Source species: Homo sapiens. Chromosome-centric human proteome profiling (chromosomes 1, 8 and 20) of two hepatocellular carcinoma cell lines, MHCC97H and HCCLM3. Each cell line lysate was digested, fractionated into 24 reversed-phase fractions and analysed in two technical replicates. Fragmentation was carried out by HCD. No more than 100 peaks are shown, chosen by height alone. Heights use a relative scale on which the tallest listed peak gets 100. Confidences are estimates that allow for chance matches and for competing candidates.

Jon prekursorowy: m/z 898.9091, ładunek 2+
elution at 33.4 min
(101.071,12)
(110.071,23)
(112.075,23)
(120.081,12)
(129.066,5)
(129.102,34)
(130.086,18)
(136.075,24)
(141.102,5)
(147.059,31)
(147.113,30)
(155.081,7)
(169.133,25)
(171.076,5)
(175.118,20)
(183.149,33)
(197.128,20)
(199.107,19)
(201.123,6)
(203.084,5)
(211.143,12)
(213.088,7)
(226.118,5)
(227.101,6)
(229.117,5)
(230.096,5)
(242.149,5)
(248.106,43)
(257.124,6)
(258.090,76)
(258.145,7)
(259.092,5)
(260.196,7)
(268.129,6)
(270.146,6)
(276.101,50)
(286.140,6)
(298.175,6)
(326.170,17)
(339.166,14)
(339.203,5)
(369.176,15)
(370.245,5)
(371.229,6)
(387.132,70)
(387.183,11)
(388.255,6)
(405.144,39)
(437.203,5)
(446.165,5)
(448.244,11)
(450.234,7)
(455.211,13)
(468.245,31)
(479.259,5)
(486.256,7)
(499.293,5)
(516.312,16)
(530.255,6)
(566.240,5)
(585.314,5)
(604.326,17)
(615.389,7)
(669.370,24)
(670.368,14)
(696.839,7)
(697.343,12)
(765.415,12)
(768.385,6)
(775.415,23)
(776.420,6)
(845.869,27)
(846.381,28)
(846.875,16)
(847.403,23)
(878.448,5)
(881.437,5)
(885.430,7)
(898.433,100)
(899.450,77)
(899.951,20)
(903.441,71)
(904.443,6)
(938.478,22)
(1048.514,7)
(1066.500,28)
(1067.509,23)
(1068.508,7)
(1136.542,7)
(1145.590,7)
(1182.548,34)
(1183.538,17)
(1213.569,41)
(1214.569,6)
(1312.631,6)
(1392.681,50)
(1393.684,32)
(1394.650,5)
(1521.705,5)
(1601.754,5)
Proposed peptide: (carb)-MTEPIDEYC(cam)VQQLK (prob. 0.99)
Modified residues: carbamylation on the N-terminus and carbamidomethylation on C9
Precursor error: -4.7 ppm
Observed mass: 1795.804 Da
Labelled peaks:
imm. Q 101.071
y1-H2O 129.102
y1-NH3 130.086
imm. Y 136.075
a1 147.059
y1 147.113
a2 248.106
b2-H2O 258.090
b2-H2O+i 259.092
y2 260.196
b2 276.101
PID internal 326.170
y3-H2O 370.245
y3-NH3 371.229
b3-H2O 387.132
y3 388.255
b3 405.144
EPID internal 455.211
y4-NH3 499.293
y4 516.312
y5 615.389
y11²⁺ 696.839
y11²⁺+i 697.343
y6 775.415
y6+i 776.420
y7 938.478
y9 1182.548
y11 1392.681
y11+i 1393.684
y12 1521.705